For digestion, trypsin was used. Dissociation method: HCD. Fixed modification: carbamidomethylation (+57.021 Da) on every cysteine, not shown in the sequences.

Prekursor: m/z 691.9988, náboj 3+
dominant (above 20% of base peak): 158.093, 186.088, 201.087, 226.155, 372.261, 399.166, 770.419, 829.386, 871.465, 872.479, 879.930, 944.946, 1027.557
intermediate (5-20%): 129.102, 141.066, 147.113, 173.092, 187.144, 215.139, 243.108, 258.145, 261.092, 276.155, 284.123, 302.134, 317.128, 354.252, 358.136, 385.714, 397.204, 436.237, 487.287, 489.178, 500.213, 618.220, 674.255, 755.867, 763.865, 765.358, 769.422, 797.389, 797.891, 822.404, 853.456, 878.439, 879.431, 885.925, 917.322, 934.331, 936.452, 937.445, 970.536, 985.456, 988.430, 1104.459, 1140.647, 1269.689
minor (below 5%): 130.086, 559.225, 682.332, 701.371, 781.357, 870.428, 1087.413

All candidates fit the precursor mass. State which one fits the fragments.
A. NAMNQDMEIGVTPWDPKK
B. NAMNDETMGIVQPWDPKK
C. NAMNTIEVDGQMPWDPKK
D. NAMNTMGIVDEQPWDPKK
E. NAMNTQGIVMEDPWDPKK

It's A: NAMNQDMEIGVTPWDPKK. Looking at matched b and y ions, we get 19 for A, 10 for B, 11 for C, 10 for D and 10 for E.

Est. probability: 99%
Peak annotations: 770.419 [y6] | 372.261 [y3] | 1027.557 [y9] | 158.093 [a2] | 871.465 [y7] | 186.088 [b2] | 399.166 [PWD internal] | 226.155 [PK internal] | 944.946 [y16^2] | 879.930 [y15^2 13C] | 317.128 [b3] | 1140.647 [y10] | 879.431 [y15^2] | 934.331 [b8] | 129.102 [y1-H2O] | 385.714 [y6^2] | 436.237 [y7^2] | 917.322 [b8-NH3] | 258.145 [GVT internal] | 970.536 [y8] | 358.136 [NQD internal] | 500.213 [TPWD internal] | 147.113 [y1] | 674.255 [b6] | 822.404 [y14^2] | 243.108 [NQ internal] | 487.287 [y4] | 1269.689 [y11] | 853.456 [y7-H2O] | 354.252 [y3-H2O] | 489.178 [MNQD internal] | 261.092 [ME internal] | 1087.413 [b10-NH3] | 559.225 [b5] | 870.428 [y15-H2O^2] | 130.086 [y1-NH3]